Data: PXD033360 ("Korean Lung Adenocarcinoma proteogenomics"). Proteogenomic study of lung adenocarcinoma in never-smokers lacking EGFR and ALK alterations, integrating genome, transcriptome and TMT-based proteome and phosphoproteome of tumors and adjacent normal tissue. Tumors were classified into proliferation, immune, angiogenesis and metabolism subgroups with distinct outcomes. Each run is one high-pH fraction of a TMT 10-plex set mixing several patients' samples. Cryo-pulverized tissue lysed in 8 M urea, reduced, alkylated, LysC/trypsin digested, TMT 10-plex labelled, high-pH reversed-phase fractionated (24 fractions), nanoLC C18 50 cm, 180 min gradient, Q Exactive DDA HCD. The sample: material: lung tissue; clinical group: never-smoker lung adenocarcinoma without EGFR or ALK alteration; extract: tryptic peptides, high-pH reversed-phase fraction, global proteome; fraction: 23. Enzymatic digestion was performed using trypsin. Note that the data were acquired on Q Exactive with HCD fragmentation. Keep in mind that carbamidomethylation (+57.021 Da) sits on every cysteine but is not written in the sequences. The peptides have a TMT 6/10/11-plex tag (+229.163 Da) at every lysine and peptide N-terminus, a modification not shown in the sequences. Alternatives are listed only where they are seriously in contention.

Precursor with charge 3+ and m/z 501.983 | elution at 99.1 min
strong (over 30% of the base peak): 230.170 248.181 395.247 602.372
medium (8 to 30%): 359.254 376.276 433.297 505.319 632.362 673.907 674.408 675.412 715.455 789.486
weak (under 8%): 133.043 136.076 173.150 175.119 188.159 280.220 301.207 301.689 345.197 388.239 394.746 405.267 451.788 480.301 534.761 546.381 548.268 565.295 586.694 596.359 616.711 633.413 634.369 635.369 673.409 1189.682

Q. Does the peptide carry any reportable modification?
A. No reportable modification.

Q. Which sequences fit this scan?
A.
1) KSDIPEK (prob. 90%)

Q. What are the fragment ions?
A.
cleaved tag: 230.170
y3 2+: 301.689
y1: 376.276
b3 2+: 395.247
b4 2+: 451.788
y2: 505.319
y3: 602.372
y4: 715.455
b3: 789.486

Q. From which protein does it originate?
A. Nucleolar transcription factor 1 (UBTF, P17480), residues 192 to 198.